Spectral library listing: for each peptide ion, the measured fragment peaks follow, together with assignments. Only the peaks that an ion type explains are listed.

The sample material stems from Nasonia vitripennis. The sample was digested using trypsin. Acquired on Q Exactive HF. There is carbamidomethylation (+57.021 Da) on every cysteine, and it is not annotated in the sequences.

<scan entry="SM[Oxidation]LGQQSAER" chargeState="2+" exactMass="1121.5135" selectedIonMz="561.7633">
<mz>86.097 102.055 171.076 175.119 235.074 284.159 286.153 462.230 590.286 775.365 888.446</mz>
<intensity>100 23 12 67 76 33 36 47 14 79 68</intensity>
<ion>"immonium L/I" "immonium E" "b(2)-CH4SO" "y(1)" "b(2)" "b(3)-CH4SO" "y(2)-H2O" "y(4)" "y(5)" "y(7)" "y(8)"</ion>
</scan>
Posterior probability: 99%

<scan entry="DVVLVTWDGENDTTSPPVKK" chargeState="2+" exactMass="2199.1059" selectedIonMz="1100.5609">
<mz>185.165 187.107 201.122 213.159 215.103 275.205 314.170 314.205 422.276 427.254 526.321 568.381 609.354 627.372 655.418 795.446 837.899 857.509 887.429 928.460 935.458 943.974 993.495 1086.583 1272.644 1387.668 1573.744 1657.761 1674.793 1773.870 1886.932</mz>
<intensity>6 10 6 8 33 5 100 5 10 71 19 57 6 11 11 8 12 13 7 7 6 9 7 11 41 40 37 6 80 23 10</intensity>
<ion>"int(VL-CO)" "a(2)" "int(VT)" "int(VL)" "b(2)" "y(2)" "b(3)" "int(LVT)" "int(PPVK)" "b(4)" "b(5)" "y(5)" "b(6)-H2O" "b(6)" "y(6)" "b(7)-H2O" "y(15)++" "y(8)" "y(16)++" "b(8)" "y(17)-NH3++" "y(17)++" "y(18)++" "y(10)" "y(12)" "y(13)" "y(14)" "y(15)-NH3" "y(15)" "y(16)" "y(17)"</ion>
</scan>
Posterior probability: 99%

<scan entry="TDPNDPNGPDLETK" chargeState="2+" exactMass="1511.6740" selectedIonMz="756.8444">
<mz>129.102 130.086 147.112 184.108 189.087 212.102 213.086 217.081 248.160 327.129 359.194 377.201 442.155 485.744 490.286 525.193 639.805 640.295 648.805 702.369 706.315 747.833 759.385 873.428 952.468 953.461 970.482 1085.509 1199.558 1296.607</mz>
<intensity>40 7 15 6 7 31 3 11 26 99 6 7 4 7 10 4 6 15 91 11 4 5 20 10 5 9 100 22 11 11</intensity>
<ion>"y(1)-H2O" "y(1)-NH3" "y(1)" "int(PN-CO)" "a(2)" "int(PN)" "int(DP)" "b(2)" "y(2)" "int(DPN)" "y(3)-H2O" "y(3)" "int(DPND)" "y(9)++" "y(4)" "b(5)-H2O" "y(12)-H2O++" "y(12)-NH3++" "y(12)++" "y(6)" "y(13)++" "precursor-H2O++" "y(7)" "y(8)" "y(9)-H2O" "y(9)-NH3" "y(9)" "y(10)" "y(11)" "y(12)"</ion>
</scan>
Posterior probability: 99%